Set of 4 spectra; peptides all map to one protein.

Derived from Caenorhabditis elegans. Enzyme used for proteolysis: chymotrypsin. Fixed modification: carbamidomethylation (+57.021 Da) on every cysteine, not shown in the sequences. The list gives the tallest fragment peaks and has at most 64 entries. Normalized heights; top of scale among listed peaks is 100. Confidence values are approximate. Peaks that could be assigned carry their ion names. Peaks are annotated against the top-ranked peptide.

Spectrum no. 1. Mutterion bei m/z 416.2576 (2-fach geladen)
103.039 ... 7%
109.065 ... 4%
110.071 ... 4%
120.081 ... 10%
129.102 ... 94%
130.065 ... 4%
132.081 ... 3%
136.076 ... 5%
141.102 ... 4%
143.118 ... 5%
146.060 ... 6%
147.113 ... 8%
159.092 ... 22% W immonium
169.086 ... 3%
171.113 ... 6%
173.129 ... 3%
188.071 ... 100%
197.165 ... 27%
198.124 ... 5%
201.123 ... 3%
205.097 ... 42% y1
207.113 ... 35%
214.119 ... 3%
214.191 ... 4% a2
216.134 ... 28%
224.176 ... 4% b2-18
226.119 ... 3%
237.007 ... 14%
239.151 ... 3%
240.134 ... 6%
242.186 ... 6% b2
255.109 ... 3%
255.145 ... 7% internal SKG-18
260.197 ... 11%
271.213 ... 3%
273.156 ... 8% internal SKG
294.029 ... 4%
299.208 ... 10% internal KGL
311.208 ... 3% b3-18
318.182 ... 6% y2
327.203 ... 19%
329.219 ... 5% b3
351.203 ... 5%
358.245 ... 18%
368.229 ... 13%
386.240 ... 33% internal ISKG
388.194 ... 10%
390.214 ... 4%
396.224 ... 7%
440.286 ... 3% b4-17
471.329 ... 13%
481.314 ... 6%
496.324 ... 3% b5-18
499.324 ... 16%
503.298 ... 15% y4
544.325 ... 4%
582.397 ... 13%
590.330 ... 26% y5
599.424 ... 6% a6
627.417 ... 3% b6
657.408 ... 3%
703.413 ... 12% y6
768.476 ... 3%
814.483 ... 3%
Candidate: KISKGLW, probability 0.99

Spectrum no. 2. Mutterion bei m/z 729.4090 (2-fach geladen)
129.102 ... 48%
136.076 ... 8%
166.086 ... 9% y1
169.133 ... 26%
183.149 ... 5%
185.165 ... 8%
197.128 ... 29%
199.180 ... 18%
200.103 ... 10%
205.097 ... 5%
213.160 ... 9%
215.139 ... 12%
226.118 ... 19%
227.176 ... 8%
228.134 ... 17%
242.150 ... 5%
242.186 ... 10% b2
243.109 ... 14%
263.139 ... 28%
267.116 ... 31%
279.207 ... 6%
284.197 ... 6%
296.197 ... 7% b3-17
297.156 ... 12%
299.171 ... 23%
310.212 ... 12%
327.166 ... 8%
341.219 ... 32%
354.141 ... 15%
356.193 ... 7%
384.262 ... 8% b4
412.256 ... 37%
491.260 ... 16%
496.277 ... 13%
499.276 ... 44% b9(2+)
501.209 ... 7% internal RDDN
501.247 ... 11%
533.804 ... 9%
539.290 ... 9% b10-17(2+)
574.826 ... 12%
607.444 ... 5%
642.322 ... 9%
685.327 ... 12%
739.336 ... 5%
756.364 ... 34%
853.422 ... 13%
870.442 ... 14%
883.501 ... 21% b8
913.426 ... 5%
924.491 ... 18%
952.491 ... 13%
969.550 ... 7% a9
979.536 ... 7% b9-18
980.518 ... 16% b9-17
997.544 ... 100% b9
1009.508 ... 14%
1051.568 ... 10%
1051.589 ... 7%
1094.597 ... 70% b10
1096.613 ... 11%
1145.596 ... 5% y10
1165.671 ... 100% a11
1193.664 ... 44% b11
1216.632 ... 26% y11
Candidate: LKAAIRDDNPVVF, probability 0.95

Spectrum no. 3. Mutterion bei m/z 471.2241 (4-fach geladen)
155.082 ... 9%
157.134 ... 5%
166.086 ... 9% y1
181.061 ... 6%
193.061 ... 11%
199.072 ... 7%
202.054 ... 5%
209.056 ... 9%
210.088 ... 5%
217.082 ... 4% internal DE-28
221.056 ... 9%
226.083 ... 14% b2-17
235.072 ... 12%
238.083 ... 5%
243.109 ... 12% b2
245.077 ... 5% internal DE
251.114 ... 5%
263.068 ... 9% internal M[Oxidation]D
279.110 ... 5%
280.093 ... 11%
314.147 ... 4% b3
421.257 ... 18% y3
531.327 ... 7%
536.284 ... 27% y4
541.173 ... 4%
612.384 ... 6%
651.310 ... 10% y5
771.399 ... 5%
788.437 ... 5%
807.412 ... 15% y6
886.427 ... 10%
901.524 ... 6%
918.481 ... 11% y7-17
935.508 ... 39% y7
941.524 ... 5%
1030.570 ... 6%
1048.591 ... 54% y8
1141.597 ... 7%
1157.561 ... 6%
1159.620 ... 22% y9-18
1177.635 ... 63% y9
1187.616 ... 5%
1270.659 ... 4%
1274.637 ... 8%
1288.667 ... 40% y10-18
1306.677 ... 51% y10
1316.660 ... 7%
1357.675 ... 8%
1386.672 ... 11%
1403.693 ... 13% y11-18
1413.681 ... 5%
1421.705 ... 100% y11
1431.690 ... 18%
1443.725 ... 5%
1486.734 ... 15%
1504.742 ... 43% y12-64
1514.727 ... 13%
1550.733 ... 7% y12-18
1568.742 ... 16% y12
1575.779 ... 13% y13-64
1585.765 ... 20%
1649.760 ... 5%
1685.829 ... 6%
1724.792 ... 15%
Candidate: NQAM[Oxidation]DEEIKRDDRVF, probability 0.99

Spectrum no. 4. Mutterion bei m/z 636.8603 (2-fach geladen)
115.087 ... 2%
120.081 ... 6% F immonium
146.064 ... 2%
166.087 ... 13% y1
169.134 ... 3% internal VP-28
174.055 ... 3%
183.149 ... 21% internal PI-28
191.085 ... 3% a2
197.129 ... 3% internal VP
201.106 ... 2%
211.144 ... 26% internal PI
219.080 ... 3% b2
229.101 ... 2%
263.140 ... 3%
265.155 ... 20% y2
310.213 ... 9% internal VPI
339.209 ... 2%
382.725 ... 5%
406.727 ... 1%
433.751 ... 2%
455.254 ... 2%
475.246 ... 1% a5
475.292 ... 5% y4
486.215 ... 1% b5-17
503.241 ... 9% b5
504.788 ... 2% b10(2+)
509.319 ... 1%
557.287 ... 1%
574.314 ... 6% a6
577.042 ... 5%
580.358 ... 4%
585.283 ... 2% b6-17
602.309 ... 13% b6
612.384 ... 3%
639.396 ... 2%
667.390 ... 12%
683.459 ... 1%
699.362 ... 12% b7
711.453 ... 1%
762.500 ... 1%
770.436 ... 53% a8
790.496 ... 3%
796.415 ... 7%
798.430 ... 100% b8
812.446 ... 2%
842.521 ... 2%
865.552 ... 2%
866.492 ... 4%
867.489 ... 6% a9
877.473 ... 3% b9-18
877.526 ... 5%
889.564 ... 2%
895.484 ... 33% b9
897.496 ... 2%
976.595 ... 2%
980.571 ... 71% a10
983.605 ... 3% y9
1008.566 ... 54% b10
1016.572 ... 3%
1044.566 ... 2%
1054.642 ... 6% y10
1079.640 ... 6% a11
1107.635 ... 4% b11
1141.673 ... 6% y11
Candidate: MSAGRVPVPIVF, probability 0.99

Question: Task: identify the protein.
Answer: Pyruvate dehydrogenase E1 component subunit beta, mitochondrial (pdhb-1, O44451).

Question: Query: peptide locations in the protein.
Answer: NQAMDEEIKRDDRVF (32-46), KISKGLW (60-66), MSAGRVPVPIVF (125-136), LKAAIRDDNPVVF (179-191).

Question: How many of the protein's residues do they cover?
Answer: 47 of 352 residues (13%).